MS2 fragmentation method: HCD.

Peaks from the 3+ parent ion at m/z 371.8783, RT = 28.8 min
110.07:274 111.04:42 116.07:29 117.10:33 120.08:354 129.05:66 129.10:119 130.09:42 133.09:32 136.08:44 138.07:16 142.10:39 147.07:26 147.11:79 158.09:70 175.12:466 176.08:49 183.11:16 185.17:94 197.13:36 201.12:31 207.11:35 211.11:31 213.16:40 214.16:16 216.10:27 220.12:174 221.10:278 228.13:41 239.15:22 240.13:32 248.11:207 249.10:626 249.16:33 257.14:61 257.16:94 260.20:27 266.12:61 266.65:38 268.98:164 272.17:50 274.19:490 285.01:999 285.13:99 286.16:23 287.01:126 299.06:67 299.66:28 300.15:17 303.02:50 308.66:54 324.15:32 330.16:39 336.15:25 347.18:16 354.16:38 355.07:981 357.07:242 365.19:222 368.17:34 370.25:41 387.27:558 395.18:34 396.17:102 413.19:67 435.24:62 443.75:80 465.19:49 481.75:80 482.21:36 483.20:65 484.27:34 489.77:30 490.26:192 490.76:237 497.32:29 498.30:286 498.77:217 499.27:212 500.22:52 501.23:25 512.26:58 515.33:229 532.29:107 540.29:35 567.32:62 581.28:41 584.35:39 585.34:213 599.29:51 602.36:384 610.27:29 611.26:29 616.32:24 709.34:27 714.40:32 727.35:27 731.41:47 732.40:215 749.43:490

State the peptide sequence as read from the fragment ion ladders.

For the precursor at m/z 371.8783 in charge state 3+, the neutral mass is 1112.613 Da.

y series, read from the C-terminus, starting from water plus a proton (19.018):
y1 175.12: +156.10 = R
y2 274.19: +99.07 = V
y3 387.27: +113.08 = L/I
y4 515.33: +128.06 = Q
y5 602.36: +87.03 = S
y6 749.43: +147.07 = F
Interval from the last y ion to the full peptide (MH+): 364.19 = an unassigned stretch

b series, read from the N-terminus, beginning at a proton (1.007):
b2 228.13: +227.12 = a gap (could be A + R, or L/I + N, or Q + V, in either order)
b3 365.19: +137.06 = H
b4 512.26: +147.07 = F
b5 599.29: +87.03 = S
b6 727.35: +128.06 = Q
Subtract the last b ion from the whole peptide (MH+, less water): 368.26 = an unassigned stretch

So far the sequence reads (227.12 Da)HFSQLVR, with masses in place of the unread parts. I and L are not distinguished.

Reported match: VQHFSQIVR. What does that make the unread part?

227.12 Da is VQ, whose residues add up to 227.127.
The peptide's calculated mass is 1112.609 Da.

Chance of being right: 99%
Fragment annotation: 175.12: y1; 274.19: y2; 387.27: y3; 515.33: y4; 602.36: y5; 749.43: y6; 443.75: y7++; 228.13: b2; 365.19: b3; 512.26: b4; 599.29: b5; 300.15: b5++; 727.35: b6; 158.09: y1-NH3; 257.16: y2-NH3; 370.25: y3-NH3; 497.32: y4-H2O; 498.30: y4-NH3; 584.35: y5-H2O; 585.34: y5-NH3; 731.41: y6-H2O; 732.40: y6-NH3; 435.24: y7-NH3++; 498.77: y8-H2O++; 499.27: y8-NH3++; 211.11: b2-NH3; 347.18: b3-H2O; 581.28: b5-H2O; 709.34: b6-H2O; 484.27: a4; 185.17: int. IV-CO; 213.16: int. IV; 216.10: int. SQ; 257.14: int. HF-CO; 266.12: int. QH; 285.13: int. HF; 413.19: int. QHF; 110.07: imm(H); 120.08: imm(F)